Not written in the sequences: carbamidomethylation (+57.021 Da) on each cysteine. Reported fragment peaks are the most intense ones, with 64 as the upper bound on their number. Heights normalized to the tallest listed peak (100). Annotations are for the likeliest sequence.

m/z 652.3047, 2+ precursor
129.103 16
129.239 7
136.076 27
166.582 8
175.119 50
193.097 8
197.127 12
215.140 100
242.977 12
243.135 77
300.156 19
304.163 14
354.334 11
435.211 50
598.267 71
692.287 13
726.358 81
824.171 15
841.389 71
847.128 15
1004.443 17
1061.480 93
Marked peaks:
- 175.119: y1 +R
- 304.163: y2 +E
- 598.267: y4 +YM
- 726.358: y5 +K
- 841.389: y6 +D
- 1004.443: y7 +Y
- 1061.480: y8 +G
- 243.135: b2 +LE
- 300.156: b3 +G
- 435.211: b7++
- 215.140: a2
- 136.076: imm. Y
Peptide call: LEGYDKYMER (0.99)
Mods: none | Chemical formula: C57H86N14O19S | Calculated monoisotopic mass: 1302.5914 Da | Mass error: +2.6 ppm | Intensity explained: 85% | Cleavages seen: 8 of 9 | Protein match: Leucine-rich repeat-containing protein 57 (LRRC57, Q8N9N7) | Position in protein: 221-230 | Organism: Homo sapiens | Neutral mass: 1302.595 Da | Residues the ladder does not order: L1-E2

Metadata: The biological source of the sample is Homo sapiens. Fragmentation was done with HCD.